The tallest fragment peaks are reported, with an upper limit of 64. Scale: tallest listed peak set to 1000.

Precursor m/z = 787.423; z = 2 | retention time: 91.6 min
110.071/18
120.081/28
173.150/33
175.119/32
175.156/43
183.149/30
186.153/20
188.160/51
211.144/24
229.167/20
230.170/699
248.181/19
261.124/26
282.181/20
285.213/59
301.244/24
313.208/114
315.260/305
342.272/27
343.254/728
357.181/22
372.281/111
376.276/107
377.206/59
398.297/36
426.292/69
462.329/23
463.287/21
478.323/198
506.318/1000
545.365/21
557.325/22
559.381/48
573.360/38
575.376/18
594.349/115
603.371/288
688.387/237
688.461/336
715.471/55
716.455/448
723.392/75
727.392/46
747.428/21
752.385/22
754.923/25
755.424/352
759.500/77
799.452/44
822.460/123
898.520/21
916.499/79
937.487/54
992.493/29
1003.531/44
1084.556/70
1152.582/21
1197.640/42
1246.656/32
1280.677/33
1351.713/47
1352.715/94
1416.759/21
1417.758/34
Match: [TMT6plex]-M[Oxidation]IFDVESMK[TMT6plex]
Confidence in the match: highly likely
Also possible: none
Modifications: a TMT 6/10/11-plex tag on the N-terminus, oxidation on M1 and a TMT 6/10/11-plex tag on K9; Share of listed intensity explained: 32%; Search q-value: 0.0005; Source protein: Poly [ADP-ribose] polymerase 1 (PARP1, P09874); Protein's organism: Homo sapiens; Observed mass: 1572.831 Da; Residues the ladder does not order: S7-M8
Peak annotations: 120.081 [F immonium], 230.170 [cleaved tag], 376.276 [y1], 377.206 [b1], 426.292 [b2-CH4SO], 573.360 [b3-CH4SO], 594.349 [y3], 688.387 [b4-CH4SO], 723.392 [y4], 752.385 [b4], 755.424 [prec-CH4SO^2+], 822.460 [y5], 916.499 [b6-CH4SO], 937.487 [y6], 1003.531 [b7-CH4SO], 1084.556 [y7], 1197.640 [y8]

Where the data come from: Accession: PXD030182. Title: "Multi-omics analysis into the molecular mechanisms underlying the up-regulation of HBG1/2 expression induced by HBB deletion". The material is from Homo sapiens. Sample conditions: strain: HUDEP2; material: cells; mixed conditions: wild type and HBB knockout. Protease used: trypsin. Acquired on LTQ Orbitrap with HCD.